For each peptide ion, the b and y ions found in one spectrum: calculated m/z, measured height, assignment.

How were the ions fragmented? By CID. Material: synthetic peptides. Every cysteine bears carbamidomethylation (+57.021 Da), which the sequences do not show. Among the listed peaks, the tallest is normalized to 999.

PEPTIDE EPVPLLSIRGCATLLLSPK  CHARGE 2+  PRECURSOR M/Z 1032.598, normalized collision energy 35
(326.171, 5) "b(3)+" / (331.198, 27) "y(3)+" / (444.282, 9) "y(4)+" / (503.308, 15) "b(9)++"
(530.297, 34) "y(10)++" / (536.308, 9) "b(5)+" / (557.366, 44) "y(5)+" / (647.353, 41) "b(12)++"
(649.392, 39) "b(6)+" / (664.890, 31) "y(12)++" / (670.450, 54) "y(6)+" / (697.877, 15) "b(13)++"
(736.424, 51) "b(7)+" / (754.419, 52) "b(14)++" / (764.948, 8) "y(14)++" / (771.497, 86) "y(7)+"
(810.961, 57) "b(15)++" / (821.490, 32) "y(15)++" / (842.535, 29) "y(8)+" / (849.508, 34) "b(8)+"
(867.503, 54) "b(16)++" / (870.016, 301) "y(16)++" / (911.019, 85) "b(17)++" / (919.550, 138) "y(17)++"
(959.545, 128) "b(18)++" / (968.077, 999) "y(18)++" / (1002.565, 238) "y(9)+" / (1005.609, 251) "b(9)+"
(1059.587, 64) "y(10)+" / (1062.631, 61) "b(10)+" / (1215.688, 24) "y(11)+" / (1222.661, 14) "b(11)+"
(1293.698, 61) "b(12)+" / (1394.746, 35) "b(13)+" / (1415.804, 33) "y(13)+" / (1507.830, 62) "b(14)+"
(1528.888, 16) "y(14)+" / (1620.914, 53) "b(15)+" / (1641.972, 7) "y(15)+" / (1733.998, 85) "b(16)+"
(1739.025, 54) "y(16)+" / (1821.030, 286) "b(17)+" / (1935.146, 13) "y(18)+"

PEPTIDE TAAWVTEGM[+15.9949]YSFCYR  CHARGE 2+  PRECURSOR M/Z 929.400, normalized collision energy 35
(338.182, 67) "y(2)+" / (430.208, 97) "b(4)+" / (498.213, 279) "y(3)+" / (521.710, 6) "y(7)++"
(529.277, 172) "b(5)+" / (550.220, 4) "y(8)++" / (614.742, 3) "y(9)++" / (630.325, 54) "b(6)+"
(645.281, 361) "y(4)+" / (665.266, 19) "y(10)++" / (714.800, 50) "y(11)++" / (732.313, 387) "y(5)+"
(759.367, 122) "b(7)+" / (807.839, 325) "y(12)++" / (816.389, 60) "b(8)+" / (843.358, 169) "y(13)++"
(895.377, 284) "y(6)+" / (963.424, 70) "b(9)+" / (1042.412, 118) "y(7)+" / (1099.434, 769) "y(8)+"
(1126.487, 180) "b(10)+" / (1213.519, 168) "b(11)+" / (1228.476, 357) "y(9)+" / (1329.524, 999) "y(10)+"
(1360.588, 115) "b(12)+" / (1428.592, 346) "y(11)+" / (1520.618, 78) "b(13)+" / (1614.672, 18) "y(12)+"
(1683.682, 82) "b(14)+" / (1685.709, 10) "y(13)+"

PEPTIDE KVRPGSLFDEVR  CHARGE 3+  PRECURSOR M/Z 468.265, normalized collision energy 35
(175.119, 84) "y(1)+" / (202.119, 2) "y(3)++" / (228.171, 6) "b(2)+" / (241.166, 7) "b(4)++"
(259.632, 20) "y(4)++" / (274.187, 210) "y(2)+" / (313.193, 14) "b(6)++" / (333.166, 272) "y(5)++"
(369.735, 142) "b(7)++" / (384.272, 28) "b(3)+" / (389.708, 42) "y(6)++" / (403.230, 318) "y(3)+"
(433.224, 24) "y(7)++" / (443.269, 161) "b(8)++" / (461.735, 41) "y(8)++" / (481.325, 24) "b(4)+"
(500.782, 97) "b(9)++" / (510.261, 58) "y(9)++" / (518.257, 656) "y(4)+" / (538.346, 27) "b(5)+"
(565.304, 138) "b(10)++" / (588.312, 179) "y(10)++" / (614.838, 47) "b(11)++" / (625.378, 17) "b(6)+"
(637.846, 999) "y(11)++" / (665.325, 451) "y(5)+" / (738.462, 50) "b(7)+" / (778.409, 18) "y(6)+"
(865.441, 4) "y(7)+" / (885.531, 4) "b(8)+" / (922.463, 4) "y(8)+" / (1000.557, 2) "b(9)+"
(1019.516, 8) "y(9)+" / (1129.600, 1) "b(10)+"

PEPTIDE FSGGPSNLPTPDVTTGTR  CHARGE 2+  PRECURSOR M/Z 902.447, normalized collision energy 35
(276.167, 3) "y(2)+" / (292.129, 1) "b(3)+" / (333.188, 11) "y(3)+" / (349.151, 1) "b(4)+"
(434.236, 16) "y(4)+" / (446.203, 4) "b(5)+" / (474.243, 1) "y(9)++" / (533.235, 8) "b(6)+"
(535.283, 58) "y(5)+" / (579.312, 5) "y(11)++" / (634.352, 48) "y(6)+" / (636.333, 4) "y(12)++"
(647.278, 32) "b(7)+" / (728.376, 53) "y(14)++" / (749.379, 8) "y(7)+" / (756.886, 26) "y(15)++"
(760.362, 191) "b(8)+" / (785.397, 71) "y(16)++" / (828.913, 13) "y(17)++" / (846.432, 183) "y(8)+"
(857.415, 8) "b(9)+" / (947.479, 28) "y(9)+" / (958.463, 58) "b(10)+" / (1044.532, 999) "y(10)+"
(1055.516, 2) "b(11)+" / (1157.616, 148) "y(11)+" / (1170.543, 23) "b(12)+" / (1269.611, 28) "b(13)+"
(1271.659, 32) "y(12)+" / (1358.691, 4) "y(13)+" / (1370.659, 9) "b(14)+" / (1455.744, 9) "y(14)+"
(1471.706, 6) "b(15)+" / (1512.765, 1) "y(15)+" / (1528.728, 3) "b(16)+" / (1569.787, 1) "y(16)+"
(1629.776, 8) "b(17)+"

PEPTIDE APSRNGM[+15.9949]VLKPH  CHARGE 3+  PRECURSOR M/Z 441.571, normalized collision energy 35
(156.077, 73) "y(1)+" / (169.097, 43) "b(2)+" / (247.658, 19) "y(4)++" / (253.130, 91) "y(2)+"
(256.129, 7) "b(3)+" / (263.640, 3) "b(5)++" / (292.151, 7) "b(6)++" / (297.192, 65) "y(5)++"
(365.669, 89) "b(7)++" / (370.710, 56) "y(6)++" / (381.224, 84) "y(3)+" / (399.221, 78) "y(7)++"
(412.230, 183) "b(4)+" / (415.203, 223) "b(8)++" / (456.242, 26) "y(8)++" / (471.745, 63) "b(9)++"
(494.309, 173) "y(4)+" / (526.273, 48) "b(5)+" / (535.792, 46) "b(10)++" / (577.809, 999) "y(10)++"
(583.295, 76) "b(6)+" / (584.319, 186) "b(11)++" / (593.377, 290) "y(5)+" / (626.335, 355) "y(11)++"
(730.330, 26) "b(7)+" / (740.412, 8) "y(6)+" / (797.434, 2) "y(7)+" / (829.398, 4) "b(8)+"
(942.483, 19) "b(9)+"

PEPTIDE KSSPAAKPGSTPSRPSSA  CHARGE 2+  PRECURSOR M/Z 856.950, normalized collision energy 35
(264.119, 1) "y(3)+" / (303.166, 4) "b(3)+" / (361.172, 10) "y(4)+" / (400.219, 3) "b(4)+"
(456.251, 2) "b(10)++" / (471.256, 10) "b(5)+" / (517.273, 6) "y(5)+" / (522.259, 6) "y(11)++"
(542.293, 55) "b(6)+" / (586.307, 15) "y(12)++" / (604.305, 4) "y(6)+" / (621.826, 3) "y(13)++"
(657.344, 5) "y(14)++" / (670.388, 264) "b(7)+" / (676.868, 50) "b(14)++" / (701.358, 84) "y(7)+"
(705.870, 142) "y(15)++" / (725.394, 6) "b(15)++" / (749.386, 117) "y(16)++" / (767.441, 14) "b(8)+"
(792.902, 168) "y(17)++" / (802.405, 29) "y(8)+" / (812.426, 29) "b(17)++" / (824.462, 13) "b(9)+"
(889.437, 15) "y(9)+" / (911.495, 12) "b(10)+" / (946.459, 34) "y(10)+" / (1012.542, 28) "b(11)+"
(1043.512, 999) "y(11)+" / (1109.595, 2) "b(12)+" / (1171.607, 119) "y(12)+" / (1196.627, 3) "b(13)+"
(1242.644, 43) "y(13)+" / (1313.681, 16) "y(14)+" / (1352.728, 10) "b(14)+" / (1410.734, 45) "y(15)+"
(1497.766, 12) "y(16)+" / (1584.798, 4) "y(17)+"

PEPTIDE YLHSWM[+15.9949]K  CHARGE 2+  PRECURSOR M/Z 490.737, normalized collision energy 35
(147.113, 19) "y(1)+" / (251.126, 5) "b(4)++" / (277.155, 119) "b(2)+" / (284.133, 1) "y(4)++"
(294.148, 49) "y(2)+" / (352.663, 999) "y(5)++" / (409.205, 73) "y(6)++" / (414.214, 274) "b(3)+"
(417.684, 37) "b(6)++" / (480.228, 64) "y(3)+" / (501.246, 22) "b(4)+" / (567.260, 299) "y(4)+"
(687.325, 49) "b(5)+" / (704.318, 523) "y(5)+" / (817.403, 19) "y(6)+" / (834.360, 97) "b(6)+"

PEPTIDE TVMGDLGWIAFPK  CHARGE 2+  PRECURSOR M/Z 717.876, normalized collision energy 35
(201.123, 3) "b(2)+" / (244.166, 180) "y(2)+" / (332.164, 38) "b(3)+" / (381.221, 13) "y(6)++"
(389.185, 34) "b(4)+" / (391.234, 528) "y(3)+" / (462.271, 148) "y(4)+" / (466.274, 21) "y(8)++"
(504.212, 55) "b(5)+" / (552.298, 27) "y(10)++" / (575.355, 329) "y(5)+" / (617.296, 197) "b(6)+"
(617.818, 999) "y(11)++" / (667.352, 31) "y(12)++" / (674.318, 238) "b(7)+" / (761.434, 111) "y(6)+"
(818.456, 504) "y(7)+" / (860.397, 101) "b(8)+" / (931.540, 102) "y(8)+" / (973.481, 95) "b(9)+"
(1044.518, 421) "b(10)+" / (1046.567, 153) "y(9)+" / (1103.588, 202) "y(10)+" / (1191.587, 267) "b(11)+"
(1234.629, 368) "y(11)+" / (1288.639, 33) "b(12)+"